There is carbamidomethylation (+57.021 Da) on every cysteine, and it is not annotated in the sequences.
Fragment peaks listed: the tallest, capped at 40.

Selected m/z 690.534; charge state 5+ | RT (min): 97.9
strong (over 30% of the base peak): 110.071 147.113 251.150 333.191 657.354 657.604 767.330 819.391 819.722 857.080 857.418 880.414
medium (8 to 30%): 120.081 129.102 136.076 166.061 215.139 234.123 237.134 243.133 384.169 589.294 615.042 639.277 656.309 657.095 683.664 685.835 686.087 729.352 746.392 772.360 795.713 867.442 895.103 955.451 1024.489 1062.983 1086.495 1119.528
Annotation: 110.071 -> Imm-H, 129.102 -> y1-H2O+, 147.113 -> y1+, 215.139 -> internal-IE-CO, 237.134 -> internal-VH, 243.133 -> internal-IE, 251.150 -> b2+, 333.191 -> y2+, 384.169 -> b7++, 639.277 -> b6+, 656.309 -> y5+, 767.330 -> b7+, 795.713 -> y21+++, 819.391 -> y22+++, 819.722 -> y22+++ M+1, 857.080 -> y23+++, 857.418 -> y23+++ M+1, 880.414 -> b8+, 955.451 -> y8+, 1024.489 -> y18++, 1086.495 -> y9+
ID: LHSEGDQLLAAEHPGRNSIEAHMEAVHADWK
How sure: strong
Formula: C148H226N46O48S
Monoisotopic mass: 3447.6378 Da
Intensity explained: 69%
Cleavages seen: 12 of 30
Source protein: Periplakin (PPL, O60437)
Residues: 273-303
Precursor neutral mass: 3447.634 Da
Stretches of unproven order: L1-H2, S3-D6, A11-H13, P14-H22, E24-V26, H27-D29

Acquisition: The sample is from Homo sapiens. Recorded for this sample: method: Q Exactive, LC-MS/MS. The protein sample was treated with trypsin for digestion. Note that fragmentation was by HCD.